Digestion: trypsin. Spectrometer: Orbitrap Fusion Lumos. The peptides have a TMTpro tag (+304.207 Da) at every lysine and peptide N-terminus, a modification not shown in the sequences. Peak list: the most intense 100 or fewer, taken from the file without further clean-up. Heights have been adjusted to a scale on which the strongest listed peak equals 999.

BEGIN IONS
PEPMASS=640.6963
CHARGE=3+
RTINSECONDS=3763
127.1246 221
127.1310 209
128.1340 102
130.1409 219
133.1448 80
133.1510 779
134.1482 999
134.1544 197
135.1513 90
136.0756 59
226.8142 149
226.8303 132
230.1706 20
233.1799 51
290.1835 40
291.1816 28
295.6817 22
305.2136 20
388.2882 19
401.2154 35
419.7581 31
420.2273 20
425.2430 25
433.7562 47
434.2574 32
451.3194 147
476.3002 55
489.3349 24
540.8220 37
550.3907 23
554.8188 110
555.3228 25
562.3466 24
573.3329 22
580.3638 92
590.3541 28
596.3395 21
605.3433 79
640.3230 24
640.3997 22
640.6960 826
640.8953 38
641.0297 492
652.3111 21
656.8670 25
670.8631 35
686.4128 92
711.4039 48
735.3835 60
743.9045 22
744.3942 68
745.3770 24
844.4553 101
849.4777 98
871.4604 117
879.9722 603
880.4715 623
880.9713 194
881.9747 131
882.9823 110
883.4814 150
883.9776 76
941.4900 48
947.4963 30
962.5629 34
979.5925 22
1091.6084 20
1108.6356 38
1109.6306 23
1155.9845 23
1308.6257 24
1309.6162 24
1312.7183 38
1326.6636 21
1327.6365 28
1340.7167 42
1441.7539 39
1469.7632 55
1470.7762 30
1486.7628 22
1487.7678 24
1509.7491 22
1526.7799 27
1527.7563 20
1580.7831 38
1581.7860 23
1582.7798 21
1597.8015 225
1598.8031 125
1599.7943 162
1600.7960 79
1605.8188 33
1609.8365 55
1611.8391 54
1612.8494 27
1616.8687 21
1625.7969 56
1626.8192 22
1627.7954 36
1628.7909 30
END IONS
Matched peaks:
451.3194  y1+ +K
580.3638  y2+ +E
711.4039  y3+ +M
941.4900  y5+ +ET
743.9045  y9++
590.3541  b2+ +ER
295.6817  b2++
433.7562  b4++ +LY
979.5925  b5+ +I
1108.6356  b6+ +E
554.8188  b6++
605.3433  b7++ +T
1340.7167  b8+ +M
670.8631  b8++
1469.7632  b9+ +E
735.3835  b9++
562.3466  y2-H2O+
1312.7183  y8-H2O+
656.8670  y8-H2O++
573.3329  b2-NH3+
686.4128  b3-NH3+
849.4777  b4-NH3+
425.2430  b4-NH3++
962.5629  b5-NH3+
1091.6084  b6-NH3+
596.3395  b7-H2O++
640.6960  parent+++
136.0756  Y immonium
305.2136  intact tag
127.1246  reporter ion
127.1310  reporter ion
128.1340  reporter ion
130.1409  reporter ion
133.1448  reporter ion
133.1510  reporter ion
134.1482  reporter ion
134.1544  reporter ion
135.1513  reporter ion
434.2574  b4++ isotope
555.3228  b6++ isotope
641.0297  parent+++ isotope
1109.6306  b6+ isotope
1470.7762  b9+ isotope
Possible sequences: {"ERLYIETMEK": "99%"}
Error: -0.7 ppm; Intensity explained: 57%; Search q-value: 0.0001; Residues whose order the peaks leave open: L3-Y4